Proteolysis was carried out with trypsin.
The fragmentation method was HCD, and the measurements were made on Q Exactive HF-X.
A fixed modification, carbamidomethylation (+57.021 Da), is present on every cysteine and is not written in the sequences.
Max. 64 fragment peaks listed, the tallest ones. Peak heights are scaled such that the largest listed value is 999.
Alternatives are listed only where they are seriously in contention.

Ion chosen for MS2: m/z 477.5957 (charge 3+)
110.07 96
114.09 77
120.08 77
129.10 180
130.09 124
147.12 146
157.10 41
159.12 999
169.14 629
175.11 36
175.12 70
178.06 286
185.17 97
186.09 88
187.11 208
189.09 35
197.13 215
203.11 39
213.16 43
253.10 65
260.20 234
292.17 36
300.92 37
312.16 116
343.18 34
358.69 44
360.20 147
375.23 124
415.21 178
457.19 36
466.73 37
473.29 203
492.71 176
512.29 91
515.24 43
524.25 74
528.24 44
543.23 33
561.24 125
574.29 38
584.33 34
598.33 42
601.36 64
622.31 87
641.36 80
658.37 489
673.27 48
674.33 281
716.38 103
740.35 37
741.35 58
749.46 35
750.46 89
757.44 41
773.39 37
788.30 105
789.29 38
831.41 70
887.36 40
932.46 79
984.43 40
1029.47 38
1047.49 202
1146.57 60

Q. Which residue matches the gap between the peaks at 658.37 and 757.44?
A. The observed gap, 99.07, agrees with the residue mass of valine (V), 99.07.

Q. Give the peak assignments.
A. y1 +R (175.12) | y3 +NA (360.20) | y4 +I (473.29) | y5 +Q (601.36) | y6 +G (658.37) | y7 +V (757.44) | b5 (561.24) | b6 +L (674.33) | b7 +V (773.39) | y3-NH3 (343.18) | y5-NH3 (584.33) | b5-H2O (543.23)

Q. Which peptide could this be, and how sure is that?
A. KMADDLVGQINAR
ID confidence: fairly high
Lower-ranked matches: -
Probable co-eluting peptide: SVPVDTDGFHDLK, charge 3, m/z 477.24; its peaks: y1 (147.12) | b2 (187.11) | y2 (260.20) | y3 (375.23) | y4 (512.29) | y6 (716.38) | y7 (831.41) | y8 (932.46) | y9 (1047.49) | y10 (1146.57)